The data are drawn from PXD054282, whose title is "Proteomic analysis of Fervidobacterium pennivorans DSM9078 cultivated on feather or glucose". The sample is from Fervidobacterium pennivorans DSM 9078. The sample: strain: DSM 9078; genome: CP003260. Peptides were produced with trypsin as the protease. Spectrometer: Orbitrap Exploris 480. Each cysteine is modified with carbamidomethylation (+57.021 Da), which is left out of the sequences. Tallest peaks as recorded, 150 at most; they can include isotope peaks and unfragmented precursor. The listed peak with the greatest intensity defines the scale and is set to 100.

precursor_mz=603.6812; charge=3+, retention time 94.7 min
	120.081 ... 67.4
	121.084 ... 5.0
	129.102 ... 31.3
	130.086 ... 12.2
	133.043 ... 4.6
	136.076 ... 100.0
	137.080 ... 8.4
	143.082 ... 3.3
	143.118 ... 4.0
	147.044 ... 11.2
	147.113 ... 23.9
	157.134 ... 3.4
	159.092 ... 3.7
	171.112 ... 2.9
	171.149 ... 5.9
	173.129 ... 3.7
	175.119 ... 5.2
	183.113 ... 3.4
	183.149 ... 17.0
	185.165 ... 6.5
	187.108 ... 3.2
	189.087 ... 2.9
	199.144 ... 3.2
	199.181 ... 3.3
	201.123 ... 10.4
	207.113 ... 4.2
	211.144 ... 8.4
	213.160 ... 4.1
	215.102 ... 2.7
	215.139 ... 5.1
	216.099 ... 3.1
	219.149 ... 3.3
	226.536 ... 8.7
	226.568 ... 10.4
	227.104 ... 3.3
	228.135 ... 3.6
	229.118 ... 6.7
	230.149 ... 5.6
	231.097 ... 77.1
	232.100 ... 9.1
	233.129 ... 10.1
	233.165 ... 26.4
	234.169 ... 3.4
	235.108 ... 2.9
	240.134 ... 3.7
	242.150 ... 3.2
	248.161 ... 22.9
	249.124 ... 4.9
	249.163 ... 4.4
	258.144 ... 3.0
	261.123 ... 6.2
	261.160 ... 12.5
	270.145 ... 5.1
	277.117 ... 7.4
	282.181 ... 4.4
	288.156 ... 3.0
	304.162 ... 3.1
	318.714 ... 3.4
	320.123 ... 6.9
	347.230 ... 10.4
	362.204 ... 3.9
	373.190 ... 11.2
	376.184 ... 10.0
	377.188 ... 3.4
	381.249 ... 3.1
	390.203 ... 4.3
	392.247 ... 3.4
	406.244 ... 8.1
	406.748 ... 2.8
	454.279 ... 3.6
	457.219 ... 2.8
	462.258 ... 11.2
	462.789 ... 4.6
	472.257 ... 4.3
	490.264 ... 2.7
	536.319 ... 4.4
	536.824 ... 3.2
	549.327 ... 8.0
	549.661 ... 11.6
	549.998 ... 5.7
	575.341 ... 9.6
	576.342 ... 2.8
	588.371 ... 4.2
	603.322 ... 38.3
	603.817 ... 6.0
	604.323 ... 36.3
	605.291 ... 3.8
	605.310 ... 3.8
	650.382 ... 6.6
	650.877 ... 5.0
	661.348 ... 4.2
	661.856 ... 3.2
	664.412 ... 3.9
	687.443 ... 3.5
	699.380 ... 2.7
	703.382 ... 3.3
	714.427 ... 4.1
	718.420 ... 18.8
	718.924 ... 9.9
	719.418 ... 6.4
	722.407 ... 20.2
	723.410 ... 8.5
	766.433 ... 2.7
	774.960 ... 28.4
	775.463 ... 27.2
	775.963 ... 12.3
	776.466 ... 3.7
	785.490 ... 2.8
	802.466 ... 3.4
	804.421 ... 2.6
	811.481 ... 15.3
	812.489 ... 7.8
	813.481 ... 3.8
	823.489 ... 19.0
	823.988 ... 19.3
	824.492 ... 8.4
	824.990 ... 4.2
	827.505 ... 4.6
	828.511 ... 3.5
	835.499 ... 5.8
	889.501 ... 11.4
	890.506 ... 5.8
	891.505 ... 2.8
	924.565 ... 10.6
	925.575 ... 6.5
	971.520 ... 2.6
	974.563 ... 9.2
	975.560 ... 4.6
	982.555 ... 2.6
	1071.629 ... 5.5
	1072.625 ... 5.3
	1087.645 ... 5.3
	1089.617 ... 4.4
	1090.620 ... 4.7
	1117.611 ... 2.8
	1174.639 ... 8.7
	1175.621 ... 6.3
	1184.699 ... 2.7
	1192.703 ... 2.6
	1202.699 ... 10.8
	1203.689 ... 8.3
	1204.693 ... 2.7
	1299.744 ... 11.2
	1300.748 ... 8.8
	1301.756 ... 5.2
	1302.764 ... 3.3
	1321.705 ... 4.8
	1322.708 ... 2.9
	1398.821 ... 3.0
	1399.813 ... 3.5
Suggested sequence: YPLSRPLFIFIDVTK
Posterior probability: 99%
Modified residues: none
Calculated mass: 1808.0236 Da
Precursor mass error: -1.0 ppm
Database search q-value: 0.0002
Taxon: Fervidobacterium pennivorans
Annotated peaks: 136.076 is Y immonium, 120.081 is F immonium, 129.102 is y(1)-18, 774.960 is y(13)^2+, 775.463 is y(13)^2+ 13C, 147.113 is y(1), 248.161 is y(2), 722.407 is y(6), 823.988 is y(14)^2+ 13C, 823.489 is y(14)^2+, 718.420 is y(12)^2+, 775.963 is y(13)^2+ 13C2, 130.086 is y(1)-17, 549.661 is y(14)^3+ 13C, 462.258 is y(4), 347.230 is y(3), 233.129 is a(2), 718.924 is y(12)^2+ 13C, 575.341 is y(5), 723.410 is y(6) 13C, 824.492 is y(14)^2+ 13C2, 137.080 is Y immonium 13C, 549.327 is y(14)^3+, 261.123 is b(2), 835.499 is y(7), 549.998 is y(14)^3+ 13C2, 230.149 is y(2)-18, 121.084 is F immonium 13C, 249.163 is y(2) 13C, 824.990 is y(14)^2+ 13C3, 664.412 is internal PLSRPL, 776.466 is y(13)^2+ 13C3, 454.279 is internal PLSR, 576.342 is y(5) 13C, 1192.703 is y(10), 982.555 is y(8)
Probably mixed in: LFEVFGDISDVAEKIK (3+), giving 261.160 is b(2), 390.203 is b(3), 588.371 is y(5), 687.443 is y(6), 802.466 is y(7), 889.501 is y(8), 1117.611 is y(10), 1174.639 is y(11), 1321.705 is y(12)